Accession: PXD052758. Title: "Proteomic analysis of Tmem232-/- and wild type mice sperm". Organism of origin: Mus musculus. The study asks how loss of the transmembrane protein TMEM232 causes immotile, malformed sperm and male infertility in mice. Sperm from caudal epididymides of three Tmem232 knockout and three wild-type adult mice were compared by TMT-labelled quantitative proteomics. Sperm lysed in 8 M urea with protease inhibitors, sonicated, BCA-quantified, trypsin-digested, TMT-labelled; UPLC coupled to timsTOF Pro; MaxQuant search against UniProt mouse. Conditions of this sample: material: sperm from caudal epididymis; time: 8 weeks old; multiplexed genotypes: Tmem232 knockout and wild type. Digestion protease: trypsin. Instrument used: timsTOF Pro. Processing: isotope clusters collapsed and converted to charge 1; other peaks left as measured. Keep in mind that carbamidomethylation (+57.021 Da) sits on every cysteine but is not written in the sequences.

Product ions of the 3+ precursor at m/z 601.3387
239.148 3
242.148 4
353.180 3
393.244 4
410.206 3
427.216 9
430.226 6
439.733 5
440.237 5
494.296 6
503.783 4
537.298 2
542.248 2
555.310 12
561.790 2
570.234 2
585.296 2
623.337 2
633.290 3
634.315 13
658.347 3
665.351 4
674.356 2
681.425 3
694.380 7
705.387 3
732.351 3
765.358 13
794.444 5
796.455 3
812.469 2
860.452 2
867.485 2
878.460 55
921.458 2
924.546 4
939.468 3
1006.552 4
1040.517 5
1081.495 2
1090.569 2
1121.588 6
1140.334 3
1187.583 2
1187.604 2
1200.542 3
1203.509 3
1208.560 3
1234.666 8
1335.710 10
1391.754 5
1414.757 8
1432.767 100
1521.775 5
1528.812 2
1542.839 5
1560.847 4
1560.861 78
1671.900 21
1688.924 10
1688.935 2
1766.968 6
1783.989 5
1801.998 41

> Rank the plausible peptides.
IQKPTLDKPSAETFVK
How sure: 99%

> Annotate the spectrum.
393.244: y3 | 494.296: y4 | 623.337: y5 | 694.380: y6 | 878.460: y8 | 439.733: y8^2 | 1006.552: y9 | 503.783: y9^2 | 1121.588: y10 | 1234.666: y11 | 1335.710: y12 | 1432.767: y13 | 1560.861: y14 | 1688.924: y15 | 242.148: b2 | 681.425: b6 | 796.455: b7 | 924.546: b8 | 705.387: b13^2 | 860.452: y8-H2O | 1414.757: y13-H2O | 1542.839: y14-H2O | 1671.900: y15-NH3 | 1391.754: b13-H2O | 1801.998: parent | 427.216: internal-PTLD | 555.310: internal-PTLDK | 633.290: internal-PSAETF | 440.237: y8^2 M+1

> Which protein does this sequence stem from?
Very-long-chain 3-oxoacyl-CoA reductase (Hsd17b12, O70503), residues 242 to 257.

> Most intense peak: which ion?
m/z 1432.767 = y13; the last 13 residues (PTLDKPSAETFVK), charge 1+.

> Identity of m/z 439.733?
Ion: y8^2. m/z: 439.733. Corresponds to the last 8 residues (PSAETFVK), charge 2+.

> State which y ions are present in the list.
y3, y4, y5, y6, y8, y9, y10, y11, y12, y13, y14 and y15.